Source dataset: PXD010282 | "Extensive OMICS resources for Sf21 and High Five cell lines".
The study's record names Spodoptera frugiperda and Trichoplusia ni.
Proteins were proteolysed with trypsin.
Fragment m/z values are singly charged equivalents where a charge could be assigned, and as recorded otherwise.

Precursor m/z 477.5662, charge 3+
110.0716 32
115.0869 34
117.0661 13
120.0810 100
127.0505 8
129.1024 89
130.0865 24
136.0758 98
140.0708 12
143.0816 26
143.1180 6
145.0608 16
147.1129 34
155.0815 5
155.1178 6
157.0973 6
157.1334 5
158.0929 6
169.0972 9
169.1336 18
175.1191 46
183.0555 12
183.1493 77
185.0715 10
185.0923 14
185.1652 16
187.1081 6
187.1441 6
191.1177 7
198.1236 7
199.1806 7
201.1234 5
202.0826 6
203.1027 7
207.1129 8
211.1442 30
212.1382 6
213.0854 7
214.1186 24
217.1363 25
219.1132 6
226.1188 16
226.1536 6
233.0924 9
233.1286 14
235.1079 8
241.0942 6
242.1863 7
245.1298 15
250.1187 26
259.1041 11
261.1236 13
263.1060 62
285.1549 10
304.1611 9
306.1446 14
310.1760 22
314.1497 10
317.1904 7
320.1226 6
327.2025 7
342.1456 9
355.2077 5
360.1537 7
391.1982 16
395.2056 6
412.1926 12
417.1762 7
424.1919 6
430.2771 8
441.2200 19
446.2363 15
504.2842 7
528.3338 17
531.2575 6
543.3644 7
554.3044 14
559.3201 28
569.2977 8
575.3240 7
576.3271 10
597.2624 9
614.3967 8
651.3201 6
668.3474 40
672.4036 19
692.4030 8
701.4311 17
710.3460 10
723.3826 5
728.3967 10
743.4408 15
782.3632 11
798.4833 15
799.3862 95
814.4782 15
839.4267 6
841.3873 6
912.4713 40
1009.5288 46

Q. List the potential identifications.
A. GSNYPIMNLHER (high, 99%)

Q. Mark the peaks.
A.
- 175.1191: y1
- 304.1611: y2
- 441.2200: y3
- 554.3044: y4
- 668.3474: y5
- 799.3862: y6
- 912.4713: y7
- 1009.5288: y8
- 145.0608: b2
- 259.1041: b3
- 158.0929: y1-17
- 424.1919: y3-17
- 651.3201: y5-17
- 782.3632: y6-17
- 127.0505: b2-18
- 241.0942: b3-18
- 117.0661: a2
- 110.0716: H immonium
- 136.0758: Y immonium

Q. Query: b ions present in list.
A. b2 and b3.

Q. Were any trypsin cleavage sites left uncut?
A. Missed cleavages: none.

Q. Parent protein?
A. ethanolamine-phosphate cytidylyltransferase (LOC126910649, A0A2H1V870, Spodoptera frugiperda), residues 247 to 258 (other genes whose proteins hold it: 1).